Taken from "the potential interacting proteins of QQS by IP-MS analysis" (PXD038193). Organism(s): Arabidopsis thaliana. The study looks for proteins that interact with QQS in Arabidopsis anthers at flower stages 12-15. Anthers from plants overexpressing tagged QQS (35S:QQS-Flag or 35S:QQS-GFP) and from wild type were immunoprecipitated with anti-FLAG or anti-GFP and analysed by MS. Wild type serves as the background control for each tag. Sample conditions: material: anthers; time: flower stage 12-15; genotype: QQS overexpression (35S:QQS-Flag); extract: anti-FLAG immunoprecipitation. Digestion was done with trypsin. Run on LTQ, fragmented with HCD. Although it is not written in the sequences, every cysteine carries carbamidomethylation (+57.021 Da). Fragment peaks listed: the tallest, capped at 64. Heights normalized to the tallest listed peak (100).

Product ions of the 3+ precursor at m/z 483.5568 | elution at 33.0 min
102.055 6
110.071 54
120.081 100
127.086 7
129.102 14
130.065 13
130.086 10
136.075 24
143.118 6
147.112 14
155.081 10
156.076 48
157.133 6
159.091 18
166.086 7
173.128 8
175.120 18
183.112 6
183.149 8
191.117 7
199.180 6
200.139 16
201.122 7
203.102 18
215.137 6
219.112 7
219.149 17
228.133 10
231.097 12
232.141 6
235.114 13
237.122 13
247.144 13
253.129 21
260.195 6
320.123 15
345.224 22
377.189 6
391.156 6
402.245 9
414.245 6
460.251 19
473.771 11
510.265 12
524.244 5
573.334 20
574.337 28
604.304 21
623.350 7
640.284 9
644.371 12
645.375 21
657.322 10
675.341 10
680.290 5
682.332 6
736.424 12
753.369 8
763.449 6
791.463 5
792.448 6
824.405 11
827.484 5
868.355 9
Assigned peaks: 604.304 = y5; 159.091 = imm. W; 175.120 = y1; 200.139 = a2; 675.341 = y6; 228.133 = b2; 402.245 = y3; 102.055 = imm. E
Assignment: NLACEWASDNIR
Confidence in the match: 90%
Modified residues: only the fixed ones; Calculated mass: 1447.6514 Da; Explained intensity: 12%; Backbone bonds with an ion: 5 of 11; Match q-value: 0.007
Probably mixed in: GDFAIDIGR [z=2] - 232.141 = y2; 320.123 = b3; 345.224 = y3; 460.251 = y4; 573.334 = y5; 644.371 = y6